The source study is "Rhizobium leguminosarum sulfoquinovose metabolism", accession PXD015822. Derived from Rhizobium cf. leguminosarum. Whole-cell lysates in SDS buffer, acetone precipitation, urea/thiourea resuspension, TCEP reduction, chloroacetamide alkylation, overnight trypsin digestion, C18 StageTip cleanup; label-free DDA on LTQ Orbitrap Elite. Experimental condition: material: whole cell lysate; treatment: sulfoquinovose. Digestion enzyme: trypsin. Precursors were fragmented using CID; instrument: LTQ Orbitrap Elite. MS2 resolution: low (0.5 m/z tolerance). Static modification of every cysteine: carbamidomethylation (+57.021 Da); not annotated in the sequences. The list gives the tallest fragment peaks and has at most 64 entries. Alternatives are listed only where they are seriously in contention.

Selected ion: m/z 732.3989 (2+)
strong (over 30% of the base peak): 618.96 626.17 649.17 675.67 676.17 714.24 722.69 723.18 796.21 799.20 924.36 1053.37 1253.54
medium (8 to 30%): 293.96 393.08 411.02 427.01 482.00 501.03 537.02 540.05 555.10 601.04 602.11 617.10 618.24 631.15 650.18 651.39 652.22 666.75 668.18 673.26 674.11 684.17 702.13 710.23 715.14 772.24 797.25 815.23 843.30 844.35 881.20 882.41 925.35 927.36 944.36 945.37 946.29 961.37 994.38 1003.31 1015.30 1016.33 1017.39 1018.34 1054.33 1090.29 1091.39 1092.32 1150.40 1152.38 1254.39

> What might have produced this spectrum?
LPTVEQFPYTLR (0.99)

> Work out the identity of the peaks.
649.17: y5 | 796.21: y6 | 924.36: y7 | 1053.37: y8 | 1152.38: y9 | 1253.54: y10 | 675.67: y11(2+) | 411.02: b4 | 540.05: b5 | 668.18: b6 | 815.23: b7 | 631.15: y5-H2O | 293.96: b3-H2O | 393.08: b4-H2O | 723.18: precursor-H2O(2+) | 925.35: y7 isotope | 1054.33: y8 isotope | 1254.39: y10 isotope